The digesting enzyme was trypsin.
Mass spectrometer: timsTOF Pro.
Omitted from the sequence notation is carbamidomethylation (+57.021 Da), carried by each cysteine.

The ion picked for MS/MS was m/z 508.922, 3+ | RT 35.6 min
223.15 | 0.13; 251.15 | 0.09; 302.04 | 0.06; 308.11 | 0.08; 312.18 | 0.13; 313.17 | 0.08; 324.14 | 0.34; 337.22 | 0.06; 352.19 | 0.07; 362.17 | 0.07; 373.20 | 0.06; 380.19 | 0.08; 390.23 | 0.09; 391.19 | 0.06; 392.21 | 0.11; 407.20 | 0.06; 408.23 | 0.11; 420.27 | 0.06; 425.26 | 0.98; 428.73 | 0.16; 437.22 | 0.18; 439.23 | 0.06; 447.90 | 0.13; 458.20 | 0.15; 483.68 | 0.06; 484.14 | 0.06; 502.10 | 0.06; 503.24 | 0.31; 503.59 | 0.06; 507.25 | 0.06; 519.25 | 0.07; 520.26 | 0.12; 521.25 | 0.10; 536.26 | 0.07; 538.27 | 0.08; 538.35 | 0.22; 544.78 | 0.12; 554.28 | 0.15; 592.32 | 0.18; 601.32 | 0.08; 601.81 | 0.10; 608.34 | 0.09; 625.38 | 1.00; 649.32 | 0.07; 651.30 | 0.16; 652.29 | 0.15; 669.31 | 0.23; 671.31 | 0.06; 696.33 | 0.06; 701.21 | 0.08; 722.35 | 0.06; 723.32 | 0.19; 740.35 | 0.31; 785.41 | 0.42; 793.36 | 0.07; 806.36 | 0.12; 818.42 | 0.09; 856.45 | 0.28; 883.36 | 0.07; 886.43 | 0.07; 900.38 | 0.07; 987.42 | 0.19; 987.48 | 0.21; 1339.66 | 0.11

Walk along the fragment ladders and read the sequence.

The precursor has m/z 508.922 and charge 3+, which gives a neutral mass of 1523.744 Da.

y series (read from the C-terminus; start 19.018, water plus a proton):
y2 312.18: +293.16 = a gap that fits H + R (order open)
y3 425.26: +113.08 = L/I
y4 538.35: +113.09 = L/I
y5 625.38: +87.03 = S
y6 785.41: +160.03 = C(+57.02)
y7 856.45: +71.04 = A
y8 987.48: +131.03 = M
From the final y ion to the whole peptide (MH+): 537.27 = a gap (residues unknown)

b series, read from the N-terminus, beginning at a proton (1.007):
b2 324.14: +323.13 = a gap that fits H + W (order open)
b3 437.22: +113.08 = L/I
b4 538.27: +101.05 = T
b5 669.31: +131.04 = M
b6 740.35: +71.04 = A
b7 900.38: +160.03 = C(+57.02)
b8 987.42: +87.04 = S

That gives [gap 323.13]LTMACSLL[gap 293.16]; these steps do not settle the rest. L is written for L/I.

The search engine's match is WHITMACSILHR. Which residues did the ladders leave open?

323.13 = WH (calculated 323.138)
293.16 = HR (calculated 293.160)
The peptide's calculated mass is 1523.749 Da.

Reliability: very strong
What each peak is: 223.15 internal HI-CO; 251.15 internal HI; 312.18 y2; 324.14 b2; 408.23 y3-NH3; 425.26 y3; 428.73 y7^2+; 437.22 b3; 503.24 precursor-NH3^3+; 520.26 b4-H2O; 536.26 y9-NH3^2+; 538.27 b4; 538.35 y4; 544.78 y9^2+; 592.32 y10-H2O^2+; 601.32 y10^2+; 625.38 y5; 651.30 b5-H2O; 669.31 b5; 722.35 b6-H2O; 740.35 b6; 785.41 y6; 856.45 y7; 900.38 b7; 987.42 b8; 987.48 y8